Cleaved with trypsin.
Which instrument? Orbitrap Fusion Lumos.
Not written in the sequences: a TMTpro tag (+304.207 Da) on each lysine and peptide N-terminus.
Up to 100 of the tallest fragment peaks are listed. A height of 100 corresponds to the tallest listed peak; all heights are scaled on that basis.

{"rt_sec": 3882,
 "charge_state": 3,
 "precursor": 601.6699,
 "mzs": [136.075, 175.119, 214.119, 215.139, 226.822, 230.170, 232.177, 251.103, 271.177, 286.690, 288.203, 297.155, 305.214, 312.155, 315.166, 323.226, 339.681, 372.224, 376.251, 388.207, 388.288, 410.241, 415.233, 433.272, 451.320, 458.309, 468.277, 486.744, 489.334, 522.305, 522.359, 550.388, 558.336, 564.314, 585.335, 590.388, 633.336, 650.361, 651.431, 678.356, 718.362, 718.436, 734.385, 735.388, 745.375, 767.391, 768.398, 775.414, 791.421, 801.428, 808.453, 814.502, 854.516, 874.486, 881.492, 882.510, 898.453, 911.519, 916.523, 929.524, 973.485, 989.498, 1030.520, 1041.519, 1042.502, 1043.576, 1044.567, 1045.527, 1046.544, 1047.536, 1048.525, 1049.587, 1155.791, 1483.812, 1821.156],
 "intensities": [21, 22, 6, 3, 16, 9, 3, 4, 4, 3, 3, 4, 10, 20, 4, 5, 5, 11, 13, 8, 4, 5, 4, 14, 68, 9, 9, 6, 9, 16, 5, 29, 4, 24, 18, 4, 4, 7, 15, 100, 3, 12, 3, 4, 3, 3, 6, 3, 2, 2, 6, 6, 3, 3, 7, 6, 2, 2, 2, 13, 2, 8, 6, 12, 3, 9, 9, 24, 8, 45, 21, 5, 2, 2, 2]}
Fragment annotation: Y immonium at 136.08; intact tag at 305.21; internal PVD at 312.16; b1 at 376.25; b2 at 433.27; y1 at 451.32; y2 at 550.39; b3 at 564.31; a4 at 650.36; y3 at 651.43; b4 at 678.36; b5 at 775.41; y4 at 814.50; b6 at 874.49; y5-H2O at 911.52; y5 at 929.52; b7 at 989.50
Matches:
* AGMNPVDYTVK [99%]
Modifications: only the fixed ones | Molecular formula: C68[13C]14H133N15[15N]4O23S | Precursor error: -0.8 ppm | Matched intensity: 46% | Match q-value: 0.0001 | Residues the ladder does not order: none